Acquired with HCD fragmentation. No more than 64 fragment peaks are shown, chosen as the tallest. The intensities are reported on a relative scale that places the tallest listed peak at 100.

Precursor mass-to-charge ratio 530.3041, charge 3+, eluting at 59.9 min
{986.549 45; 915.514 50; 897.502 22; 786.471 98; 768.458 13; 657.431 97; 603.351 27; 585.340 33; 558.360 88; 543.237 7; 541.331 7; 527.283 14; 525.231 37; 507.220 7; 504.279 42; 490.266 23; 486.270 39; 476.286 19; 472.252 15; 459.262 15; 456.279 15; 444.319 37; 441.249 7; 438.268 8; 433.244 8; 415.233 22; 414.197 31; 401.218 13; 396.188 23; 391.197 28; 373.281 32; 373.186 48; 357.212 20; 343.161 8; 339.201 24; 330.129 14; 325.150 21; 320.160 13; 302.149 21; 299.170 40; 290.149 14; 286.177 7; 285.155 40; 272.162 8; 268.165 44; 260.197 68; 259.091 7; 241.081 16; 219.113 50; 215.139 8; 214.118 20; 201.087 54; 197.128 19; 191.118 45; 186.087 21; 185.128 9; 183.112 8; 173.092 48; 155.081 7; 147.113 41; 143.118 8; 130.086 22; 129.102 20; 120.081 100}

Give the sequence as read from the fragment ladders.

The precursor at m/z 530.3041, charge 3+, has a neutral mass of 1587.890 Da.

y ladder (C-terminus first), start = water + proton (19.018):
y1 147.113: +128.095 = K
y2 260.197: +113.084 = L/I
y3 373.281: +113.084 = L/I
y4 444.319: +71.038 = A
y5 558.360: +114.041 = N
y6 657.431: +99.071 = V
y7 786.471: +129.040 = E
y8 915.514: +129.043 = E
y9 986.549: +71.035 = A
Subtracting the last y ion from MH+: 602.35 = an unread stretch

b series, read from the N-terminus, starting from a proton (1.007):
b2 219.113: +218.106 = a gap, perhaps A + F
b4 433.244: +214.131 = a gap, perhaps L/I + T
b5 504.279: +71.035 = A
b6 603.351: +99.072 = V

From these steps alone: [gap 218.106][gap 214.131]AVAEEVNALLK. Each L may be isoleucine.

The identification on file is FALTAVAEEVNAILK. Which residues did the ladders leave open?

FA weighs 218.106, for the gap of 218.106.
LT weighs 214.132, for the gap of 214.131.
Calculated mass 1587.887 Da; observed 1587.890 Da.

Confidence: very strong
Fragment assignments:
147.11  y1+
260.20  y2+
373.28  y3+
444.32  y4+
558.36  y5+
657.43  y6+
786.47  y7+
915.51  y8+
986.55  y9+
219.11  b2+
433.24  b4+
504.28  b5+
603.35  b6+
129.10  y1-H2O+
130.09  y1-NH3+
541.33  y5-NH3+
768.46  y7-H2O+
897.50  y8-H2O+
415.23  b4-H2O+
486.27  b5-H2O+
585.34  b6-H2O+
191.12  a2+
476.29  a5+
155.08  int(TA-H2O)
173.09  int(TA)
185.13  int(AL)
186.09  int(NA)
197.13  int(LT-H2O)
201.09  int(AE)
214.12  int(VN)
215.14  int(LT)
241.08  int(EE-H2O)
259.09  int(EE)
268.17  int(ALT-H2O)
272.16  int(TAV)
285.16  int(VNA)
286.18  int(ALT)
299.17  int(NAI)
325.15  int(EVN-H2O)
330.13  int(AEE)
343.16  int(EVN)
357.21  int(ALTA)
414.20  int(EVNA)
120.08  imm(F)